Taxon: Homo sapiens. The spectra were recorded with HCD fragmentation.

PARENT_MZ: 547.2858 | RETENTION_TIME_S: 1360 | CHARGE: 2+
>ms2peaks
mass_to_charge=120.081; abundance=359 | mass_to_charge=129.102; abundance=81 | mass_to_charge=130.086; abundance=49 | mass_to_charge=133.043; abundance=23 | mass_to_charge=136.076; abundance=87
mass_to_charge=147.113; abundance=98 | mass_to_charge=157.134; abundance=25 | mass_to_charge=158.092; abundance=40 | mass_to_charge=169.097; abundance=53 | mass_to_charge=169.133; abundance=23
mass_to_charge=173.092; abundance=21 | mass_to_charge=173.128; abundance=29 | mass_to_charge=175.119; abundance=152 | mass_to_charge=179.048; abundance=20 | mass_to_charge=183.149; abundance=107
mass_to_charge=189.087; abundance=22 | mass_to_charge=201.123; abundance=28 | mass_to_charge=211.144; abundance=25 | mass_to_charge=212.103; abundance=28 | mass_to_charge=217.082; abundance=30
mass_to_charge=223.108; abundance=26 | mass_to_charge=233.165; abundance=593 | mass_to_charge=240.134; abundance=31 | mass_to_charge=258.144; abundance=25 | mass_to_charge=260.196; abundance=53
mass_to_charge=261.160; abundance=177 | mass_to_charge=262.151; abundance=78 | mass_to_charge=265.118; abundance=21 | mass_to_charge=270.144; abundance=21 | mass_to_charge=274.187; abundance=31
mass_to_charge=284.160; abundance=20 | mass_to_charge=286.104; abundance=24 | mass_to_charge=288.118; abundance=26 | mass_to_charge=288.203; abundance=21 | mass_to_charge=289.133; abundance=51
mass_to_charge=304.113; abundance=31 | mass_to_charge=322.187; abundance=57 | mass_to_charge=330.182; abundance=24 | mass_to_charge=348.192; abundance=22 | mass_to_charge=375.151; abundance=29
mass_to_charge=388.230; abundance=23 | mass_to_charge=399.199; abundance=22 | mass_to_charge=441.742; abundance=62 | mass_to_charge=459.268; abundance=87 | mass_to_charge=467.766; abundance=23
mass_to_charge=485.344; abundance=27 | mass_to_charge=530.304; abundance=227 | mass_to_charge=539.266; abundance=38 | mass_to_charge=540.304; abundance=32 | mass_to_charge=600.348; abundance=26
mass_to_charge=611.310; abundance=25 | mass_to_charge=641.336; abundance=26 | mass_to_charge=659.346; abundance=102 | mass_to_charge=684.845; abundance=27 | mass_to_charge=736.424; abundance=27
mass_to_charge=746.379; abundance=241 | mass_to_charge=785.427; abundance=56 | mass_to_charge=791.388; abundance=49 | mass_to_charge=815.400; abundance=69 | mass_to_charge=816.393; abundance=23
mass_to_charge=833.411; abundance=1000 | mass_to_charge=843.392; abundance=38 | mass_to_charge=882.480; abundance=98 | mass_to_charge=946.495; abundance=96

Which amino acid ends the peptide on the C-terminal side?
Arginine (R).

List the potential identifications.
1) FLSSEAANVR [almost certain, 99%]

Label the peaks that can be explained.
120.081 [imm. F], 158.092 [y1-17], 173.128 [internal LS-28], 175.119 [y1], 189.087 [internal SE-28], 201.123 [internal LS], 217.082 [internal SE], 233.165 [a2], 261.160 [b2], 274.187 [y2], 286.104 [internal SSE-18], 288.118 [internal SEA], 304.113 [internal SSE], 348.192 [b3], 375.151 [internal SSEA], 388.230 [y3], 459.268 [y4], 530.304 [y5], 641.336 [y6-18], 659.346 [y6], 746.379 [y7], 815.400 [y8-18], 833.411 [y8], 946.495 [y9]

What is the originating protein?
Tumor necrosis factor alpha-induced protein 2 (TNFAIP2, Q03169), residues 320 to 329.

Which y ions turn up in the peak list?
y1, y2, y3, y4, y5, y6, y7, y8 and y9.

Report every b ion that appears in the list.
b2 and b3.

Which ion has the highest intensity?
m/z 833.411 is identified as y8, representing the last 8 residues (SSEAANVR), charge 1+.